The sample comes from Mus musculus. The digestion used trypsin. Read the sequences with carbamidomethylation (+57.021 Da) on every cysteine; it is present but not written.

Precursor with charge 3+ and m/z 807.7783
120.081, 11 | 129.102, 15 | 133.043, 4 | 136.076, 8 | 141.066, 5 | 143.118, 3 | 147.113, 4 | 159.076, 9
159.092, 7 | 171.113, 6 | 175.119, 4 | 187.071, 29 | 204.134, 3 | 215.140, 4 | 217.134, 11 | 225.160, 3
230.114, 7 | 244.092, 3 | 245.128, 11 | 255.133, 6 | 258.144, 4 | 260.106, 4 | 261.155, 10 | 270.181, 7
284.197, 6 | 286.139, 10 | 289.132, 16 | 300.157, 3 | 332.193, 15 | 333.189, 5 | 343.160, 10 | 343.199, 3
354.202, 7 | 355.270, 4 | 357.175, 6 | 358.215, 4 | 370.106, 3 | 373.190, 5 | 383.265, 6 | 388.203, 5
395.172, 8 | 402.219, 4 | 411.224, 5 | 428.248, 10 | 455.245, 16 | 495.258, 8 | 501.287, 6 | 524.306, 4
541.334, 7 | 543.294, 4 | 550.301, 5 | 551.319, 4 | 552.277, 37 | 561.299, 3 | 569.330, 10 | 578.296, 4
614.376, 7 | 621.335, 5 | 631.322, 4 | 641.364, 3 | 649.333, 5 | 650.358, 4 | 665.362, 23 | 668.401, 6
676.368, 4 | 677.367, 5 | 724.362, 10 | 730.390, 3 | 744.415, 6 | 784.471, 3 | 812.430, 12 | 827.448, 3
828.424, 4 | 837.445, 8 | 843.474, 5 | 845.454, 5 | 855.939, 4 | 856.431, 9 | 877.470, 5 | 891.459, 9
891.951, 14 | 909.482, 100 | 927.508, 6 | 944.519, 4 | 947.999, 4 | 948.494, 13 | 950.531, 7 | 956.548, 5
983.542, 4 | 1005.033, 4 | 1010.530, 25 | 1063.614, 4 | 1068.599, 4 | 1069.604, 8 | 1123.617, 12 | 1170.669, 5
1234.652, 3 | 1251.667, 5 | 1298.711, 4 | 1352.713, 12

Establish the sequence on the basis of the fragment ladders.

Taking the precursor at m/z 807.7783 with its charge of 3+, we get a neutral mass of 2420.313 Da.

From a start of water plus a proton (19.018), the y ions read from the C-terminal end:
y1 147.113: +128.095 = K
y2 204.134: +57.021 = G
y3 261.155: +57.021 = G
y4 332.193: +71.038 = A
y5 495.258: +163.065 = Y
y6 552.277: +57.019 = G
y7 665.362: +113.085 = L/I
y8 812.430: +147.068 = F
y9 909.482: +97.052 = P
y10 1010.530: +101.048 = T
y11 1123.617: +113.087 = L/I
y12 1251.667: +128.050 = Q
y13 1352.713: +101.046 = T
MH+ minus the last y ion: 1068.61 = residues not identified by this step

Beginning at a proton (1.007), read the b ions from the N-terminus:
b(n) 187.071: +186.064 = a gap that could be W, or A + D, or E + G
b(n) 286.139: +99.068 = V
b(n) 343.160: +57.021 = G
b(n) 569.330: +226.170 = maybe L/I + L/I
b(n) 668.401: +99.071 = V
b(n) 828.424: +160.023 = C(+57.02)
b(n) 1069.604: +241.180 = a gap that could be K + L/I
b(n) 1170.669: +101.065 = T
b(n) 1298.711: +128.042 = Q

Sequence with mass gaps: [186.064 Da]VG[226.170 Da]VC[241.180 Da]TQLTPFLGYAGGK. L is written for L/I.

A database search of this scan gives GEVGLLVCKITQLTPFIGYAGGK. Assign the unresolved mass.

186.064: GE, 186.064 by calculation
226.170: LL, 226.168 by calculation
241.180: KI, 241.179 by calculation
Peptide mass: 2420.314 Da (calculated).

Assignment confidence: 99%
Assigned peaks: y1 at 147.113, y2 at 204.134, y3 at 261.155, y4 at 332.193, y5 at 495.258, y6 at 552.277, y7 at 665.362, y7++ at 333.189, y8 at 812.430, y9 at 909.482, y9++ at 455.245, y10 at 1010.530, y11 at 1123.617, y12 at 1251.667, y13 at 1352.713, y16++ at 877.470, y18++ at 983.542, y20++ at 1068.599, b2 at 187.071, b3 at 286.139, b4 at 343.160, b6 at 569.330, b7 at 668.401, b8 at 828.424, b10 at 1069.604, b11 at 1170.669, b12 at 1298.711, y1-H2O at 129.102, y12-NH3 at 1234.652, b6-H2O at 551.319, a2 at 159.076, a3 at 258.144, a6 at 541.334, GL-CO internal at 143.118, GL internal at 171.113, IT internal at 215.140, PF-CO internal at 217.134, TQ internal at 230.114, PF internal at 245.128, VC internal at 260.106, VGL internal at 270.181, GLL internal at 284.197, CK internal at 289.132, ITQ internal at 343.199, PFI internal at 358.215, LVC internal at 373.190, VGLL internal at 383.265, VCK internal at 388.203, CKI internal at 402.219, LVCK internal at 501.287, PFIGY internal at 578.296, PFIGYA internal at 649.333, imm. F at 120.081, imm. C(cam) at 133.043, imm. Y at 136.076